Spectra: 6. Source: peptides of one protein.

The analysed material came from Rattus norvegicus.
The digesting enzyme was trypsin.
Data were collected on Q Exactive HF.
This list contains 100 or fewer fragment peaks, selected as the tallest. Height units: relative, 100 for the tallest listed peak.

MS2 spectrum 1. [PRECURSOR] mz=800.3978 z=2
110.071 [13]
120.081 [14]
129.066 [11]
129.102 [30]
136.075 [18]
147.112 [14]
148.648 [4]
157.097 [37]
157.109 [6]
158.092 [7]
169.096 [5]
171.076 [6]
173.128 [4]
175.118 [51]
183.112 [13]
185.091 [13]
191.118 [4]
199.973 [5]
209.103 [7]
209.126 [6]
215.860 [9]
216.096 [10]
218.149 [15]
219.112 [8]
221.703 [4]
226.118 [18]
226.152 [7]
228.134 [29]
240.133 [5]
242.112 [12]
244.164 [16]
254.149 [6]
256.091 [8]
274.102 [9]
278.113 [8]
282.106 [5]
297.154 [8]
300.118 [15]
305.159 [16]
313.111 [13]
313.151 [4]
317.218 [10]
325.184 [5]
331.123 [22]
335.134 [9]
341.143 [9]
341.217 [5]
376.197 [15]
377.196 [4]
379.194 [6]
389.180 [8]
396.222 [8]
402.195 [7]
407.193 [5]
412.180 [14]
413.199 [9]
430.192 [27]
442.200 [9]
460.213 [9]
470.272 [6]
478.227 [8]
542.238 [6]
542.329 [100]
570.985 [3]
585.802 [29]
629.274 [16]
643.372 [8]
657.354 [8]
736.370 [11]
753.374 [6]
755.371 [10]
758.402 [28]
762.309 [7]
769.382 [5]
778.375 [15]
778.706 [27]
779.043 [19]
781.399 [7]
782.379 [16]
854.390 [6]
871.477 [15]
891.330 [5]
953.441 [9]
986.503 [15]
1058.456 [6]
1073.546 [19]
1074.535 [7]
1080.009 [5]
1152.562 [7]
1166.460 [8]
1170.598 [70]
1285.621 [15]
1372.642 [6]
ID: VGASDPSDITDPQVAK
Confidence: 0.99
Fragment ions:
542.329  y5
1170.598  y11
157.097  b2
129.102  a2
585.802  y11(2+)
228.134  b3
758.402  y7
430.192  b5
331.123  GASD internal
1073.546  y10
226.118  PQ internal
629.274  PSDITD internal
218.149  y2
300.118  SDP internal
871.477  y8
986.503  y9
1285.621  y12
147.112  y1
412.180  b5-H2O
185.091  PS internal
129.066  GA internal
216.096  GAS internal
317.218  y3
274.102  ASD internal
341.143  DPQ internal
413.199  PSDI internal
297.154  b4-H2O
396.222  PQVA internal
256.091  ASD-H2O internal
657.354  y6
402.195  a5
1058.456  b11
1372.642  y13
325.184  PQV internal
282.106  SDP-H2O internal

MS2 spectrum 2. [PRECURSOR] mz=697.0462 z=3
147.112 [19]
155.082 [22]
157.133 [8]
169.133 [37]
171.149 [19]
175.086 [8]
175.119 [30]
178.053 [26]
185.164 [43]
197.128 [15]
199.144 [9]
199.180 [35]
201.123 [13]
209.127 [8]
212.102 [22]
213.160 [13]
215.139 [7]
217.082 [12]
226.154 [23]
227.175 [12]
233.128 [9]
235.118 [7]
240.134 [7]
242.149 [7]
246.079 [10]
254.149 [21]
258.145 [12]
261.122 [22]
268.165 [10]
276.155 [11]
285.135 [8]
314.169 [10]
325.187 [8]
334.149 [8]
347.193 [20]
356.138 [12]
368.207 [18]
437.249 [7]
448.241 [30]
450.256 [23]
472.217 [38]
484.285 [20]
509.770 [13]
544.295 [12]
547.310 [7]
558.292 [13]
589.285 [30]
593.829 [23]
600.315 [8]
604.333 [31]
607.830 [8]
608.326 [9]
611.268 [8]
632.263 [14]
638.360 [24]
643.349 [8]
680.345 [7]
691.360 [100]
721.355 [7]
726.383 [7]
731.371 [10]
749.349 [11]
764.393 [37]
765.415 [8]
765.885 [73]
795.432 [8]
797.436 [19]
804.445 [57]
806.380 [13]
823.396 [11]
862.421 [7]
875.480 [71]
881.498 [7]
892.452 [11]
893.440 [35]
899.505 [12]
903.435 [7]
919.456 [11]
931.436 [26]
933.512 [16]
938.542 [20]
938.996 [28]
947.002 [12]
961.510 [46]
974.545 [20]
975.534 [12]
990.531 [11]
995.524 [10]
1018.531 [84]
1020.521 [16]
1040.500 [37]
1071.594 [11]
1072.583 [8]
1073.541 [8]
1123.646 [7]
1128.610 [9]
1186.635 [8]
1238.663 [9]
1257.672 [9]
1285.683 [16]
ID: VLDRPGPPEGPVAISGVTAEK
Confidence: 0.99
Fragment ions:
691.360  y7
1018.531  b10
875.480  y9
804.445  y8
961.510  b9
185.164  a2
169.133  PV-CO internal
604.333  y6
448.241  y4
938.996  y19(2+)
638.360  b6
155.082  PG internal
254.149  GPV internal
484.285  b4
347.193  y3
974.545  y10
147.112  y1
368.207  b7(2+)
1285.683  b13
933.512  a9
197.128  PV internal
558.292  b11(2+)
509.770  b10(2+)
213.160  b2
201.123  IS internal
258.145  y2-H2O
990.531  a10
276.155  y2
1071.594  y11
995.524  y20(2+)
268.165  PVA internal
1128.610  y12
1257.672  y13
325.187  GPVA internal
643.349  b13(2+)
607.830  b12(2+)
726.383  y15(2+)
547.310  y5

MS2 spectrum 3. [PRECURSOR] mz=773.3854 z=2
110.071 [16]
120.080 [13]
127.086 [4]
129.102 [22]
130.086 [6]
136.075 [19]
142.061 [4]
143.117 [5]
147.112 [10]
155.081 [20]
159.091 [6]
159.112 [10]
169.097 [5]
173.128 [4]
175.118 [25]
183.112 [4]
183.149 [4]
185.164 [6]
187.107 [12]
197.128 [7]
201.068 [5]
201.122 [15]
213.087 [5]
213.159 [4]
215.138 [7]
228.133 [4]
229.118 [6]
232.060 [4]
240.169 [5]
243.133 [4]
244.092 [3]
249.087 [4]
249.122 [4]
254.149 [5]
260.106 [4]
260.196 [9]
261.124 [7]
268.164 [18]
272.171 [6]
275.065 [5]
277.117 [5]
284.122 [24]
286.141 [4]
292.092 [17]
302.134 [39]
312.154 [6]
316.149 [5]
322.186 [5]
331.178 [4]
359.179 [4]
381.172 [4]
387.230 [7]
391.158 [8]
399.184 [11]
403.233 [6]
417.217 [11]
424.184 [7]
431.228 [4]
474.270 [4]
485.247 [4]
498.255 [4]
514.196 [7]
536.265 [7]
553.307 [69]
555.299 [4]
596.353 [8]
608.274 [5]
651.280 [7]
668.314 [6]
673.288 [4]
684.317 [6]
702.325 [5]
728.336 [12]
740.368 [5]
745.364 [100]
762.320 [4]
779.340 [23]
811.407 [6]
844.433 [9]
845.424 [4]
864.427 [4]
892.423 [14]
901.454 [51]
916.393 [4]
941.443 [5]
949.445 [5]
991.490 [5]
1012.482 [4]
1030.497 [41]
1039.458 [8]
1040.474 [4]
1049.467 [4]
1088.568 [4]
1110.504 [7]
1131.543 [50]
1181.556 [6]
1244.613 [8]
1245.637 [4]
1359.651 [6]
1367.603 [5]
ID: VSDLTEGVPYYFR
Confidence: 0.99
Fragment ions:
745.364  y5
901.454  y7
1131.543  y9
1030.497  y8
302.134  b3
175.118  y1
284.122  b3-H2O
136.075  Y immonium
201.122  DL-CO internal
120.080  F immonium
187.107  b2
728.336  y5-NH3
159.112  a2
844.433  y6
261.124  PY internal
215.138  LT internal
197.128  VP internal
424.184  PYY internal
1359.651  y11
229.118  DL internal
684.317  b7-H2O
702.325  b7
316.149  SDL internal
254.149  GVP internal
169.097  b2-H2O
322.186  y2
1012.482  y8-H2O
286.141  EGV internal
498.255  b5-H2O
485.247  y3

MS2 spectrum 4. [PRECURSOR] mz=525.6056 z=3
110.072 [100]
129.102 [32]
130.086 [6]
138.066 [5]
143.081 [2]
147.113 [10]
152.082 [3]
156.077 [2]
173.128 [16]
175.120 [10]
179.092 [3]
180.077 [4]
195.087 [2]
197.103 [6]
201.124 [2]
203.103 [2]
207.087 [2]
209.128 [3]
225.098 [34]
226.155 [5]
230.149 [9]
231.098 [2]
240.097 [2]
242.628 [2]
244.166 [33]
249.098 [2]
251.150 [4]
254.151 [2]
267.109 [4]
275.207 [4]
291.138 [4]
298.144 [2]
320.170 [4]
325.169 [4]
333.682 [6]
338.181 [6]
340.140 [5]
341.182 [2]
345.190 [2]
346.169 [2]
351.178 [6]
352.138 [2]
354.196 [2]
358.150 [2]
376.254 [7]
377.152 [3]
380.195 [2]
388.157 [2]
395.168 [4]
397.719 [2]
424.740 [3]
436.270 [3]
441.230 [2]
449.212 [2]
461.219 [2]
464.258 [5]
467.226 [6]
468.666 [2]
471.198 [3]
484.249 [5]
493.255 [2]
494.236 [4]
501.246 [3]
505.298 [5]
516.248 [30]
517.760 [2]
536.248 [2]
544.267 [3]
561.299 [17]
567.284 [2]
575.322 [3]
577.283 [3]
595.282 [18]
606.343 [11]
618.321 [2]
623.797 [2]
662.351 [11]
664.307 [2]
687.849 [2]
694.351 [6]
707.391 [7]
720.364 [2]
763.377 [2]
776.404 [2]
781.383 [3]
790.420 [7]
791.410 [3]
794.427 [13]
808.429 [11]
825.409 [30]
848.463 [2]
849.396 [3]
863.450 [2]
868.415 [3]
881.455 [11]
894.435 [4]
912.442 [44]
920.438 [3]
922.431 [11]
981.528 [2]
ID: SIHEQVSSTTETKK
Confidence: 0.99
Fragment ions:
110.072  H immonium
129.102  y1-H2O
595.282  b5
173.128  a2
794.427  y7
881.455  y8
606.343  y5
147.113  y1
707.391  y6
376.254  y3
694.351  b6
467.226  b4
130.086  y1-NH3
338.181  b3
505.298  y4
395.168  HEQ internal
494.236  HEQV internal
275.207  y2
320.170  b3-H2O
781.383  b7
868.415  b8
380.195  IHE internal
441.230  y8(2+)
776.404  y7-H2O
863.450  y8-H2O
354.196  y6(2+)
298.144  b5(2+)
687.849  y12(2+)
397.719  y7(2+)
567.284  a5
449.212  b4-H2O
763.377  b7-H2O
345.190  y6-H2O(2+)
201.124  b2

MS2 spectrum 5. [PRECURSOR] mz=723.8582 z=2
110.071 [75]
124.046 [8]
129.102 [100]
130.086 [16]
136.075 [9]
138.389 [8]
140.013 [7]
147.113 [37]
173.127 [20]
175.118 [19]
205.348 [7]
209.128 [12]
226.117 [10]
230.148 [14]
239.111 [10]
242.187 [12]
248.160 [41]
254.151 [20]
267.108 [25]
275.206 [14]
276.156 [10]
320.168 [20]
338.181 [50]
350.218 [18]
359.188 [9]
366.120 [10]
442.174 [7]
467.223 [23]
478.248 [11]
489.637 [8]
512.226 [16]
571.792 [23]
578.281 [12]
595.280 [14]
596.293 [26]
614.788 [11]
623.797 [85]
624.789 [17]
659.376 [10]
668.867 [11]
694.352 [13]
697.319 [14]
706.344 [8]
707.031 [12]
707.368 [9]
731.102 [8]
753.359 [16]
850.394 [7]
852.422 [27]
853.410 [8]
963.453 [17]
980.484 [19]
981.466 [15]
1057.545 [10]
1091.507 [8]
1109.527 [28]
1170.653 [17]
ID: SIHEQVSSTTETK
Confidence: 0.99
Fragment ions:
129.102  y1-H2O
623.797  y11(2+)
110.071  H immonium
338.181  b3
248.160  y2
147.113  y1
1109.527  y10
852.422  y8
267.108  HE internal
467.223  b4
320.168  b3-H2O
173.127  a2
980.484  y9
963.453  y9-NH3
753.359  y7
130.086  y1-NH3
595.280  b5
230.148  y2-H2O
694.352  b6
614.788  y11-H2O(2+)
478.248  y4
239.111  HE-CO internal
359.188  y3-H2O
1091.507  y10-H2O
850.394  b8-H2O

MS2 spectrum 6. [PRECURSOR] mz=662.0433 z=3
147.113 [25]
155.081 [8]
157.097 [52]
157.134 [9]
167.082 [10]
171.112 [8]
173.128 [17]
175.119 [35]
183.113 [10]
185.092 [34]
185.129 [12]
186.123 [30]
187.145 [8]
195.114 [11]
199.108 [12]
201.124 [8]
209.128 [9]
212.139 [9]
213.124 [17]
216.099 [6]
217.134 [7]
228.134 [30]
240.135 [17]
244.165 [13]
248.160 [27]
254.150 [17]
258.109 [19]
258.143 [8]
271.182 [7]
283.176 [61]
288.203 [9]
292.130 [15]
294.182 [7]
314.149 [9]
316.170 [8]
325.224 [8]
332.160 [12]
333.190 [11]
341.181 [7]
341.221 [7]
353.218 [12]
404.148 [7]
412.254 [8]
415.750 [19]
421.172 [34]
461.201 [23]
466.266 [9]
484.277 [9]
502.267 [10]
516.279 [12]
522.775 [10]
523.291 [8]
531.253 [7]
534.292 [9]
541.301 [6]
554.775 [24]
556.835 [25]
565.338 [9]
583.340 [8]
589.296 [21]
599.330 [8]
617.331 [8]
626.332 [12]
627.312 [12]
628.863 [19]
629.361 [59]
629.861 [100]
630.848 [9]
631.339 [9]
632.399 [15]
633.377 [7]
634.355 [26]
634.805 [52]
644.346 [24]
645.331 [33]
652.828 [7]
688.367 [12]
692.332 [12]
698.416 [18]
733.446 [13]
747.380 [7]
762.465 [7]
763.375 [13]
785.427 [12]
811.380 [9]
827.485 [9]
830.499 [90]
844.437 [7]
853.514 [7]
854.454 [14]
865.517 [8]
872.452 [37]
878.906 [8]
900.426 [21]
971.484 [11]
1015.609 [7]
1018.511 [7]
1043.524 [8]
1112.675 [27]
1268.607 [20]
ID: SPFEKPSVPGKPTITAVTK
Confidence: 0.99
Fragment ions:
830.499  y8
283.176  PGK internal
157.097  a2
872.452  b8
185.092  b2
248.160  y2
1112.675  y11
556.835  y11(2+)
147.113  y1
461.201  b4
589.296  b5
415.750  y8(2+)
698.416  y14(2+)
254.150  VPG internal
632.399  y6
854.454  b8-H2O
733.446  y7
332.160  b3
626.332  b12(2+)
502.267  PFEK internal
167.082  b2-H2O
314.149  b3-H2O
484.277  PTITA internal
617.331  b12-H2O(2+)
412.254  KPSV internal
201.124  y4-NH3(2+)
1015.609  y10
762.465  y15(2+)
341.181  SVPG internal

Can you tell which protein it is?
Titin (Ttn, A0A8I5ZUN3).